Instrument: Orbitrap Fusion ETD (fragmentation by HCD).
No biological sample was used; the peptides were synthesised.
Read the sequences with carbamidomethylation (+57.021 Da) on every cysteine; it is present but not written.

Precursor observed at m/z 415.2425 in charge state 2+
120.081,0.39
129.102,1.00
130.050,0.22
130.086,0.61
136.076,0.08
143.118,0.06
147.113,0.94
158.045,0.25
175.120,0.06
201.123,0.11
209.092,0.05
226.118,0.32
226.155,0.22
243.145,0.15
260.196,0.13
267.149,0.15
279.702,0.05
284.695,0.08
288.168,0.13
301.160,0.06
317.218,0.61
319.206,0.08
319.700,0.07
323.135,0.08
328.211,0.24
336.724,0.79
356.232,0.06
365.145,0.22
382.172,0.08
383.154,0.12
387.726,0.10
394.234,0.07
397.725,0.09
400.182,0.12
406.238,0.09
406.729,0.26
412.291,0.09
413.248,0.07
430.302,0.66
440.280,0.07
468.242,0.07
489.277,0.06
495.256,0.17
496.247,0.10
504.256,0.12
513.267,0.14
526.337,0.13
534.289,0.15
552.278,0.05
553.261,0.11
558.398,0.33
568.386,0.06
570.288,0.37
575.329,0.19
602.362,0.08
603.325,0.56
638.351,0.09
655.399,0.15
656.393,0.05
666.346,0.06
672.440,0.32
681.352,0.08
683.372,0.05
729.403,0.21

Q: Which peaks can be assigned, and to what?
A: 147.113 [y1+ +K], 260.196 [y2+ +I], 317.218 [y3+ +G], 430.302 [y4+ +I], 558.398 [y5+ +K], 279.702 [y5++], 672.440 [y6+ +N], 336.724 [y6++], 158.045 [b1+ +(ac)-D], 400.182 [b3+ +NK], 513.267 [b4+ +I], 570.288 [b5+ +G], 683.372 [b6+ +I], 129.102 [y1-H2O+], 130.086 [y1-NH3+], 412.291 [y4-H2O+], 328.211 [y6-NH3++], 382.172 [b3-H2O+], 383.154 [b3-NH3+], 495.256 [b4-H2O+], 552.278 [b5-H2O+], 553.261 [b5-NH3+], 666.346 [b6-NH3+], 130.050 [a1+], 406.238 [prec-H2O++], 406.729 [prec-NH3++], 243.145 [int(NK)], 356.232 [int(NKI)], 413.248 [int(NKIG)]

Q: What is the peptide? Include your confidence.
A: (ac)-DNKIGIK
Confidence: 0.90
Not ruled out: none found

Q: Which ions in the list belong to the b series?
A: b1, b3, b4, b5 and b6.

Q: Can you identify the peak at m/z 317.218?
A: At m/z 317.218 the ion is y3+, which denotes the last 3 residues (GIK), charge 1+.

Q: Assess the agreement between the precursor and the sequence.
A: Theoretical m/z = 415.2425, thus error = -0.1 ppm.